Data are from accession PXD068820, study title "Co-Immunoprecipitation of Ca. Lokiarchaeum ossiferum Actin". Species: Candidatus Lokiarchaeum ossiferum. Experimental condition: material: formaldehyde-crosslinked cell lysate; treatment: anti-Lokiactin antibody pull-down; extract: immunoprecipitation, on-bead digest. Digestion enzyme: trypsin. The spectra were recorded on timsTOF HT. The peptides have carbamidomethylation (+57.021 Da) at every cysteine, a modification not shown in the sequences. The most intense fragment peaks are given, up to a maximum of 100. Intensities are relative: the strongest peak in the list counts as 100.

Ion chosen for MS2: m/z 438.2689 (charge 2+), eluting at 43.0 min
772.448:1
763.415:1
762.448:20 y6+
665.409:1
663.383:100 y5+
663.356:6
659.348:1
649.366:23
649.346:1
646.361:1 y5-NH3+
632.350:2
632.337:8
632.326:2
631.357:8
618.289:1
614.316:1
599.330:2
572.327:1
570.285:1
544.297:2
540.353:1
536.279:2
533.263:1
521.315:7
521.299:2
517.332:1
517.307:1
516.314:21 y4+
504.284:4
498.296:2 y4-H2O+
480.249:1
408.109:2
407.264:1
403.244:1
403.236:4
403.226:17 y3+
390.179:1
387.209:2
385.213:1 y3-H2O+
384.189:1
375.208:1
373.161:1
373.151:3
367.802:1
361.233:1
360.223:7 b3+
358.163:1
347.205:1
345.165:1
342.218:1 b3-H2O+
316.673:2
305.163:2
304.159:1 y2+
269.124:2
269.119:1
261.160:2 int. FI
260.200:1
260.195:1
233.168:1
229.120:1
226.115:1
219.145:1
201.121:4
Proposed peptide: LVFIVER, strong
Monoisotopic mass: 874.5276 Da
Mass error: -5.0 ppm
Intensity explained: 58%
Backbone bonds with an ion: 5 of 6
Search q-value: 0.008
From protein: Large ribosomal subunit protein uL23 (rpl23, A0ABY6HVP3)
Protein positions: 28-34
Residues whose order the peaks leave open: E6-R7